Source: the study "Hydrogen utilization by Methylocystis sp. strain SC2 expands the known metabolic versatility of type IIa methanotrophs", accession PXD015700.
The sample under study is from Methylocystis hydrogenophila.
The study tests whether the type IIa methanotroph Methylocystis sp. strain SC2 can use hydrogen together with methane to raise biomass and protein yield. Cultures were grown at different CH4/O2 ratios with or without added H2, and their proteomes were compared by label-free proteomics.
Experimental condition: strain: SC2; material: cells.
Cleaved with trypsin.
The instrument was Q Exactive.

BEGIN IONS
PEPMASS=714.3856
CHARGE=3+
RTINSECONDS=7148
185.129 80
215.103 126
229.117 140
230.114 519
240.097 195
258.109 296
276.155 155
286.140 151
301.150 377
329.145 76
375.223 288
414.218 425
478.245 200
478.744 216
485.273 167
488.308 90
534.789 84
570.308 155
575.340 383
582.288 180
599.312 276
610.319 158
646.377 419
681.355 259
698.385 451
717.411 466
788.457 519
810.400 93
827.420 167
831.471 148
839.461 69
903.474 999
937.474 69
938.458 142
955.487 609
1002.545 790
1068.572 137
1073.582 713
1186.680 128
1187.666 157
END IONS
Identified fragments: 276.16 (y(2) +EK) | 375.22 (y(3) +V) | 488.31 (y(4) +I) | 575.34 (y(5) +S) | 646.38 (y(6) +A) | 717.41 (y(7) +A) | 788.46 (y(8) +A) | 903.47 (y(9) +D) | 1002.55 (y(10) +V) | 1073.58 (y(11) +A) | 1186.68 (y(12) +I) | 230.11 (b(2) +TQ) | 301.15 (b(3) +A) | 485.27 (b(5) +LA) | 599.31 (b(6) +N) | 698.39 (b(7) +V) | 827.42 (b(8) +E) | 955.49 (b(9) +Q) | 1068.57 (b(10) +I) | 582.29 (b(6)-NH3) | 681.36 (b(7)-NH3) | 810.40 (b(8)-NH3) | 937.47 (b(9)-H2O) | 938.46 (b(9)-NH3) | 185.13 (int. AL) | 215.10 (int. VD) | 229.12 (int. VE) | 240.10 (int. EQ-H2O) | 258.11 (int. EQ) | 286.14 (int. AVD) | 329.15 (int. DAAA)
Shortlist:
- TQALANVEQIAVDAAASIVEK, 99%
Modified residues: none
Chemical formula: C92H157N25O33
Error: -1.2 ppm
Share of listed intensity explained: 85%
Bond coverage: 17 of 20
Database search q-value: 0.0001
Protein match: ATP synthase subunit b (atpF, A0ABX6EFS8)
Protein positions: 167-187
Neutral mass: 2140.135 Da
Residues whose order the peaks leave open: T1-Q2, L4-A5, E20-K21